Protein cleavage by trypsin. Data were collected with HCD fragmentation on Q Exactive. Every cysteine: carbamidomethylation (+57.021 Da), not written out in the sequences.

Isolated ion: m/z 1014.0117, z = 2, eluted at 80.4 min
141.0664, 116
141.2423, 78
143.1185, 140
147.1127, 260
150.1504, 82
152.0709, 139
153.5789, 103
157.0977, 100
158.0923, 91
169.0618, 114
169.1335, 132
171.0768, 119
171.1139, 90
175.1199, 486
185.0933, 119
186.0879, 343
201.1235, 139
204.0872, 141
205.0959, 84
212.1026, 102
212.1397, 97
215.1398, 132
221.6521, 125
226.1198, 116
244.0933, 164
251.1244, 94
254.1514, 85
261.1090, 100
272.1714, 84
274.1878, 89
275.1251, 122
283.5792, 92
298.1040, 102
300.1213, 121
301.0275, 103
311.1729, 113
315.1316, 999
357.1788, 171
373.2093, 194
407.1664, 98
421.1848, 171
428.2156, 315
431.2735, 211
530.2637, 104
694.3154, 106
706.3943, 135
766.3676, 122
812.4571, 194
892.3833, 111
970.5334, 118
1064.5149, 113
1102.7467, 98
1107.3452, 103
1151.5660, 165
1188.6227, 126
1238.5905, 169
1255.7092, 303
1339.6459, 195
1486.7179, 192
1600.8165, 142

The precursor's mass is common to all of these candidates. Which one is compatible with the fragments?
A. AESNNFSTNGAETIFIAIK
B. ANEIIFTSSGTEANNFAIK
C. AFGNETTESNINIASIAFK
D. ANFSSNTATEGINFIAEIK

Final answer: B, ANEIIFTSSGTEANNFAIK.

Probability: 99%
Fragment matches: 315.1316 [b3]; 186.0879 [b2]; 428.2156 [b4]; 147.1127 [y1]; 1339.6459 [y13]; 1486.7179 [y14]; 357.1788 [int. NEI]; 1238.5905 [y12]; 1151.5660 [y11]; 706.3943 [y6]; 169.0618 [b2-NH3]; 298.1040 [b3-NH3]; 158.0923 [a2]